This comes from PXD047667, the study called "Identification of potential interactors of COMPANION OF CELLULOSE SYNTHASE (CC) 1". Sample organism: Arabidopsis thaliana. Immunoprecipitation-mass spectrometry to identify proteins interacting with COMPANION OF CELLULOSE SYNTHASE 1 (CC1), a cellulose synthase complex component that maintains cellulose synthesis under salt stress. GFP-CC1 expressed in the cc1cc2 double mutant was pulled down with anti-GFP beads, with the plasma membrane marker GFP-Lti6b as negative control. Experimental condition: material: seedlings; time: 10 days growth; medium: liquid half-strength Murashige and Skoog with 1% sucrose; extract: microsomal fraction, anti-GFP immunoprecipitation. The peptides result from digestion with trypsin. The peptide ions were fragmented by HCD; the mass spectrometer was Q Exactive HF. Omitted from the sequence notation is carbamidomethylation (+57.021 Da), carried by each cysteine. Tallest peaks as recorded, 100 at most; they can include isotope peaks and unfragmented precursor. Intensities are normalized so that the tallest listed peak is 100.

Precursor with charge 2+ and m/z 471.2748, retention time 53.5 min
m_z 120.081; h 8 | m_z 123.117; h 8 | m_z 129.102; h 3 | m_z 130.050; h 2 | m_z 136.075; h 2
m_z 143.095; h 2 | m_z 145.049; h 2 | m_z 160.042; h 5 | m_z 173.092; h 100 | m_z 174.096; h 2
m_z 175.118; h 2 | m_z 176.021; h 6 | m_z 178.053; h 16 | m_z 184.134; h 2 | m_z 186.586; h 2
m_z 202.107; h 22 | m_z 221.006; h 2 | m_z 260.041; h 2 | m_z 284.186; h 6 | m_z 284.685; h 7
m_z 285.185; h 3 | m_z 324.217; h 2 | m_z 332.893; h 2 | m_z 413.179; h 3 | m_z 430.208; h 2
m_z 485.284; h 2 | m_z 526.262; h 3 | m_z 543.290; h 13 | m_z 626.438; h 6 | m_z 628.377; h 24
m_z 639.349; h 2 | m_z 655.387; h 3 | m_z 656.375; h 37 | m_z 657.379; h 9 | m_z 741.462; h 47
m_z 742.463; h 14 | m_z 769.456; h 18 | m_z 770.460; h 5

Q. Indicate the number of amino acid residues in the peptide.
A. The peptide is 9 residues long.

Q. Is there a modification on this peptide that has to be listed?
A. No modifications to list.

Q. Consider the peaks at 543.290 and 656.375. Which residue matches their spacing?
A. The spacing comes out at 113.085. That corresponds to leucine or isoleucine (L/I), residue mass 113.084.

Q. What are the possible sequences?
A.
1) DRTGLLLPG [98%]

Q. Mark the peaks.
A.
173.092 y2
430.208 b4
543.290 b5
656.375 b6
769.456 b7
413.179 b4-17
526.262 b5-17
639.349 b6-17
628.377 a6
741.462 a7
174.096 y2 isotope
657.379 b6 isotope
742.463 a7 isotope
770.460 b7 isotope

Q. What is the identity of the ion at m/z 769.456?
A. m/z: 769.456 | Ion: b7 | Description: the first 7 residues (DRTGLLL), charge 1+

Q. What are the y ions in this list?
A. y2.

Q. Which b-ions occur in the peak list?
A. b4, b5, b6 and b7.